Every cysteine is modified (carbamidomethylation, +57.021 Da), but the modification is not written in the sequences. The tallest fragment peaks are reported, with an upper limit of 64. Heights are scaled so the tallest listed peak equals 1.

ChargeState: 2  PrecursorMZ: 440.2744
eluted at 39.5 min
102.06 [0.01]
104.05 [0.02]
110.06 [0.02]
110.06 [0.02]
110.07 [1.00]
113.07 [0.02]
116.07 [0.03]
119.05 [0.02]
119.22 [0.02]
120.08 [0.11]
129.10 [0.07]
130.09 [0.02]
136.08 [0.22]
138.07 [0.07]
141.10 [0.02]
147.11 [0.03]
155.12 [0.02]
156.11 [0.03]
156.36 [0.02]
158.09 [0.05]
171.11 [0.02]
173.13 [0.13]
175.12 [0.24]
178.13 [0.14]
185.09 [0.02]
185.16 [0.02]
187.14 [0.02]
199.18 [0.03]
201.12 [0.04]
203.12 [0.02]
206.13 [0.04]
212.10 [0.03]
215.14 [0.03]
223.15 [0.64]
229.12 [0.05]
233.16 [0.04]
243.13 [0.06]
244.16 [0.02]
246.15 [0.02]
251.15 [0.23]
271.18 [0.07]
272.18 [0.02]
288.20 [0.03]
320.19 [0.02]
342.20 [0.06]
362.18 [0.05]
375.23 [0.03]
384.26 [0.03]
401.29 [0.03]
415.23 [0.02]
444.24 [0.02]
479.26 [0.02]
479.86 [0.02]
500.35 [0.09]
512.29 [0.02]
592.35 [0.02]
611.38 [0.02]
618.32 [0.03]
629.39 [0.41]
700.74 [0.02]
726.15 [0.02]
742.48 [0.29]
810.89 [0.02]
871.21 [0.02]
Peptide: HIEVIIR, 99%
Modifications: none
Elemental formula: C40H70N12O10
Bond coverage: 6 of 6
Precursor neutral mass: 878.534 Da
Residues the ladder does not order: none
Annotation: imm. H at 110.07, a_2 at 223.15, y_5 at 629.39, y_6 at 742.48, y_1 at 175.12, b_2 at 251.15, y_4 at 500.35, y_2-NH3 at 271.18, int. IE at 243.13, int. IEV at 342.20, y_1-NH3 at 158.09, int. EV at 229.12, b_3-H2O at 362.18, int. EV-CO at 201.12, int. IE-CO at 215.14, y_3 at 401.29, y_2 at 288.20, y_3-NH3 at 384.26, y_5-H2O at 611.38, b_4 at 479.26, b_5 at 592.35, imm. E at 102.06

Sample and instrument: Protein cleavage by trypsin. The spectra come from Q Exactive, and fragmentation was by HCD.